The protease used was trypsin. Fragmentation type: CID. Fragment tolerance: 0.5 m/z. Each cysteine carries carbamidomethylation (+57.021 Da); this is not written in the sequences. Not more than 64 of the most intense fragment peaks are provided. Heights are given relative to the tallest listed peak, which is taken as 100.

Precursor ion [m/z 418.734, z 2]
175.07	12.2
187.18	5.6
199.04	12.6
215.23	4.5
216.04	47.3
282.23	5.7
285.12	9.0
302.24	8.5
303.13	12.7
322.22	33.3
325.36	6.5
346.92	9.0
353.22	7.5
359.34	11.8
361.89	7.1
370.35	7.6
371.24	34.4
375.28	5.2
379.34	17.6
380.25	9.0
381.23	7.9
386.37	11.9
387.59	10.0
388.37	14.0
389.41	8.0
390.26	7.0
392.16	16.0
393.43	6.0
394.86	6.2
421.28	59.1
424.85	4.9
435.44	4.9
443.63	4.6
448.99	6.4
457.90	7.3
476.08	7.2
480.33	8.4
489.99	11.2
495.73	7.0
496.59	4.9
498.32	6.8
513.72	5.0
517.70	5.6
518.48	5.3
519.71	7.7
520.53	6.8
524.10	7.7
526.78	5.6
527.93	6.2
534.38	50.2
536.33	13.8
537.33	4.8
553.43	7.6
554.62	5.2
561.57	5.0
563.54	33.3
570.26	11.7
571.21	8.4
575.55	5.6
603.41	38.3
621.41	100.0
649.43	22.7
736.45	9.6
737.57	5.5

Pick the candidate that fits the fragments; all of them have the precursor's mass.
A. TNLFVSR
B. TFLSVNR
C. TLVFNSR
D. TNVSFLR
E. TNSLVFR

Best fit: E

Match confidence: firm, 98%
Assignments: 175.07 [y1], 199.04 [b2-NH3], 216.04 [b2], 285.12 [b3-H2O], 303.13 [b3], 322.22 [y2], 359.34 [y6-H2O(2+)], 421.28 [y3], 498.32 [b5-NH3], 534.38 [y4], 621.41 [y5]